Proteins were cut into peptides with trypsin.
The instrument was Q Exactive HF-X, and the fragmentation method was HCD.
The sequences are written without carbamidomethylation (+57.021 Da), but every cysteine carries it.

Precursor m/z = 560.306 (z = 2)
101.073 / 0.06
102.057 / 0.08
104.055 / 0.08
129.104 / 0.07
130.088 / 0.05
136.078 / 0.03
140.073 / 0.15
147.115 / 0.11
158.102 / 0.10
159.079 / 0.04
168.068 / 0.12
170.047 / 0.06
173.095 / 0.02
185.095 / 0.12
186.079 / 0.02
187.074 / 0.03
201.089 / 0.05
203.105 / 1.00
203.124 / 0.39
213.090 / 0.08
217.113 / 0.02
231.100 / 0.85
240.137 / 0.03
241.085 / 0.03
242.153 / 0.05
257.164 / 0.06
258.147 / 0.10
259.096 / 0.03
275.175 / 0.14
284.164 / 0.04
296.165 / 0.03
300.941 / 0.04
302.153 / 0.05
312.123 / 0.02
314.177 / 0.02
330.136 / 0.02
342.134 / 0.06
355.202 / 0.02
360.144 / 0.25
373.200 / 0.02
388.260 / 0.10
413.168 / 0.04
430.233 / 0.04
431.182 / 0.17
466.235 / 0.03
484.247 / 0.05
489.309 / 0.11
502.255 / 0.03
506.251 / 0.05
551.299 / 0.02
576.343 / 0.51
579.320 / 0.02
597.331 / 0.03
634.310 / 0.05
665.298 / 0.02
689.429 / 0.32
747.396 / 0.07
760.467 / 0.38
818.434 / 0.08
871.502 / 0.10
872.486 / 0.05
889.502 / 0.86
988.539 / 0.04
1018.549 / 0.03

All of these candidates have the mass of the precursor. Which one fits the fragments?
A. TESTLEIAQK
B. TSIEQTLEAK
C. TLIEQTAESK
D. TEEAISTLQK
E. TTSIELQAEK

D, which is TEEAISTLQK. Totals of matched b and y ions: 5 for A, 3 for B, 2 for C, 12 for D and 3 for E.

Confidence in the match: confident
Fragment annotation: immonium Q (101.073), immonium E (102.057), y1-H2O (129.104), y1-NH3 (130.088), y1 (147.115), int EA-CO (173.095), int EA (201.089), a2 (203.105), b2-H2O (213.090), b2 (231.100), int EE-H2O (241.085), int LQ (242.153), y2-H2O (257.164), y2-NH3 (258.147), int EE (259.096), y2 (275.175), int EAI-H2O (296.165), int EEA-H2O (312.123), int EAI (314.177), int EEA (330.136), b3-H2O (342.134), b3 (360.144), y3 (388.260), b4-H2O (413.168), int STLQ (430.233), b4 (431.182), y4 (489.309), precursor-H2O++ (551.299), y5 (576.343), y6 (689.429), y7 (760.467), y8-H2O (871.502), y8-NH3 (872.486), y8 (889.502), y9 (1018.549)
Likely also present: MVAAIQTEEK (2+), giving y4 (506.251), y5 (634.310), y6 (747.396), y7 (818.434), y9 (988.539)